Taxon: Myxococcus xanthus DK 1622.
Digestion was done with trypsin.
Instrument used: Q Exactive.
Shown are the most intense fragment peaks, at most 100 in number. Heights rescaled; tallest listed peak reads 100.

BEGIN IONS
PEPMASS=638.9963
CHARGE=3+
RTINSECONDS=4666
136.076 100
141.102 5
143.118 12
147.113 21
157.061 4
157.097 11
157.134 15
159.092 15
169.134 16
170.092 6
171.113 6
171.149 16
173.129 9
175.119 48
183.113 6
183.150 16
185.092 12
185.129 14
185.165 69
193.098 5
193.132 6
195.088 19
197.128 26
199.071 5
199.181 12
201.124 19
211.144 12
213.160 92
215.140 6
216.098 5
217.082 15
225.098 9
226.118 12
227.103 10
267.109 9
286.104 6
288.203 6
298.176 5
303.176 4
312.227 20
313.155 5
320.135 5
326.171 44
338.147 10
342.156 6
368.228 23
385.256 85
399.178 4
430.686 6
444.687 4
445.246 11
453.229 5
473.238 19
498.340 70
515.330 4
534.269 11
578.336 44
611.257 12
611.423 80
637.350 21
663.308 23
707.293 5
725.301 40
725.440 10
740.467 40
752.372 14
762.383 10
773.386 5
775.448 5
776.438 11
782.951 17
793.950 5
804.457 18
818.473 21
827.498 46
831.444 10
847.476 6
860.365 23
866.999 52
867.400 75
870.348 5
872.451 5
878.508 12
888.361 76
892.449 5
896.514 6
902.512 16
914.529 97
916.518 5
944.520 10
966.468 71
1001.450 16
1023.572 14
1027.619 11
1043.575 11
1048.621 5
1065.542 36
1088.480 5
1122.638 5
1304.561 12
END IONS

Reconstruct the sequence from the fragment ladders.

Charge 3+ and m/z 638.9963 put the neutral mass of the precursor at 1913.967 Da.

We read the y series from the C-terminus, starting from water plus a proton (19.018):
y1 175.119: +156.101 = R
y2 288.203: +113.084 = L/I
y3 385.256: +97.053 = P
y4 498.340: +113.084 = L/I
y5 611.423: +113.083 = L/I
y6 740.467: +129.044 = E
y7 827.498: +87.031 = S
y8 914.529: +87.031 = S
y9 1027.619: +113.090 = L/I
Whole peptide (MH+) minus the last y ion: 887.36 = a stretch that the mass alone does not identify

b ions, from the N-terminus, starting at a proton (1.007):
b2 195.088: +194.081 = a gap that fits G + H (order open)
b3 342.156: +147.068 = F
b4 399.178: +57.022 = G
b6 611.257: +212.079 = a gap that fits D + P (order open)
b ion 725.301: +114.044 = perhaps N, or G + G
b ion 888.361: +163.060 = Y
b ion 1001.450: +113.089 = L/I
b ion 1088.480: +87.030 = S
b ion 1304.561: +216.081 = a gap that fits D + T, or E + S (order open)

So far the sequence reads <194.081>FG<212.079><114.044>YLSSELLPLR, with masses in place of the unread parts. Mass does not tell L from I, so L stands for either.

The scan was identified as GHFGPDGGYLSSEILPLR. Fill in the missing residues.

194.081 = GH (calculated 194.080)
212.079 = PD (calculated 212.080)
114.044 = GG (calculated 114.043)
Its calculated mass is 1913.964 Da, and the precursor gives 1913.967.

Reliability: 0.99
Matched peaks: 136.076 is Imm-Y, 173.129 is internal-LS-CO, 175.119 is y1, 183.113 is internal-LS-H2O, 183.150 is internal-LP-CO, 193.132 is y3^2+, 195.088 is b2, 199.071 is internal-SE-H2O, 201.124 is internal-LS, 211.144 is internal-LP, 217.082 is internal-SE, 288.203 is y2, 342.156 is b3, 368.228 is y3-NH3, 385.256 is y3, 399.178 is b4, 444.687 is b9^2+, 498.340 is y4, 611.257 is b6, 611.423 is y5, 707.293 is b8-H2O, 725.301 is b8, 740.467 is y6, 827.498 is y7, 860.365 is a9, 870.348 is b9-H2O, 888.361 is b9, 896.514 is y8-H2O, 914.529 is y8, 1001.450 is b10, 1027.619 is y9, 1088.480 is b11, 1304.561 is b13